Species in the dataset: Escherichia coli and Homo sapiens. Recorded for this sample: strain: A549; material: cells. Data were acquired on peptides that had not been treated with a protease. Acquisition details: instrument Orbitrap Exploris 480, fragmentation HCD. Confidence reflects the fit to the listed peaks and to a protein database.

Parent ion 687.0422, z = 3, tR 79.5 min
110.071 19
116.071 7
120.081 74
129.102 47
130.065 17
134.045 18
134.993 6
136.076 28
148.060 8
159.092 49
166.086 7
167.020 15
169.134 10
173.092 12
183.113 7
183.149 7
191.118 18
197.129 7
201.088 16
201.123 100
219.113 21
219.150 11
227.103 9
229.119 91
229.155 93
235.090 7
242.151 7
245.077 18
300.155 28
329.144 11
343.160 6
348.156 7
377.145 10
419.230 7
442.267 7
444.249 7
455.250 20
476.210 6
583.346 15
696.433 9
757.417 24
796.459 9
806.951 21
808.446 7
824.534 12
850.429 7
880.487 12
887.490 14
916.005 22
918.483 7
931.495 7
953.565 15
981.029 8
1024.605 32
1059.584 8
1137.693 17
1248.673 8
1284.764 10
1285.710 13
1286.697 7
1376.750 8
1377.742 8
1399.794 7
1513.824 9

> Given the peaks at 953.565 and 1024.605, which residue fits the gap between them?
The spacing of 71.040 matches alanine (A), whose residue mass is 71.037.

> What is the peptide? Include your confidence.
VEAFVNDFLAEKLKPEPI (0.99)

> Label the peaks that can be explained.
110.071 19 unassigned
116.071 7 unassigned
120.081 74 F immonium
129.102 47 unassigned
130.065 17 unassigned
134.045 18 unassigned
134.993 6 unassigned
136.076 28 unassigned
148.060 8 unassigned
159.092 49 unassigned
166.086 7 unassigned
167.020 15 unassigned
169.134 10 unassigned
173.092 12 internal-EA-CO
183.113 7 unassigned
183.149 7 unassigned
191.118 18 internal-AF-CO
197.129 7 unassigned
201.088 16 internal-EA
201.123 100 a2
219.113 21 internal-AF
219.150 11 unassigned
227.103 9 internal-PE
229.119 91 b2
229.155 93 y2
235.090 7 unassigned
242.151 7 unassigned
245.077 18 unassigned
300.155 28 b3
329.144 11 internal-VND
343.160 6 unassigned
348.156 7 internal-EAF
377.145 10 internal-NDF
419.230 7 unassigned
442.267 7 internal-LAEK
444.249 7 unassigned
455.250 20 y4
476.210 6 unassigned
583.346 15 y5
696.433 9 y6
757.417 24 y13²⁺
796.459 9 unassigned
806.951 21 y14²⁺
808.446 7 unassigned
824.534 12 y7
850.429 7 unassigned
880.487 12 y15²⁺
887.490 14 unassigned
916.005 22 y16²⁺
918.483 7 unassigned
931.495 7 unassigned
953.565 15 y8
981.029 8 unassigned
1024.605 32 y9
1059.584 8 unassigned
1137.693 17 y10
1248.673 8 unassigned
1284.764 10 y11
1285.710 13 unassigned
1286.697 7 unassigned
1376.750 8 unassigned
1377.742 8 unassigned
1399.794 7 y12
1513.824 9 y13